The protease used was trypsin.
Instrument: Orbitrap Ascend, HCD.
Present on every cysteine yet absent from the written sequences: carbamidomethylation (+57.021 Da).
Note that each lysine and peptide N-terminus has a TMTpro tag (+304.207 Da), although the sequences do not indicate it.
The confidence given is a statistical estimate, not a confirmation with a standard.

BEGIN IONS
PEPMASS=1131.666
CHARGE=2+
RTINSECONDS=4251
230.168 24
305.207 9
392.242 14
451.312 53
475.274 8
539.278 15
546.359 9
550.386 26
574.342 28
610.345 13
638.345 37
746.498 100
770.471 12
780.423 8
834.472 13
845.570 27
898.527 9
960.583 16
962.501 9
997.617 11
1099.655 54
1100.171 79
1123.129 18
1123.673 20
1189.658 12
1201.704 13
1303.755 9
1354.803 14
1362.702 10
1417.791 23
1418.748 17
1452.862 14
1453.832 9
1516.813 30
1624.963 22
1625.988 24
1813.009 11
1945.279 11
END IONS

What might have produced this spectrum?
SM(+15.99)VPVQVQLDVPVVK
How sure: confident

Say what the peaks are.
{"b1": 392.242, "y1": 451.312, "b2": 539.278, "y2": 550.386, "a3": 610.345, "b3": 638.345, "y4": 746.498, "b5-CH4SO": 770.471, "b5": 834.472, "y5": 845.570, "b6-CH4SO": 898.527, "y6": 960.583, "precursor-NH3++": 1123.129, "b8": 1189.658, "b10": 1417.791, "b11": 1516.813, "y12": 1624.963}

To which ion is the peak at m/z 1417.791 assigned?
The peak at m/z 1417.791 belongs to b10, i.e. the first 10 residues (SMVPVQVQLD), charge 1+.

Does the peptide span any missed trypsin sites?
None present.

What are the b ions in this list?
b1, b2, b3, b5, b8, b10 and b11.

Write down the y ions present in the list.
y1, y2, y4, y5, y6 and y12.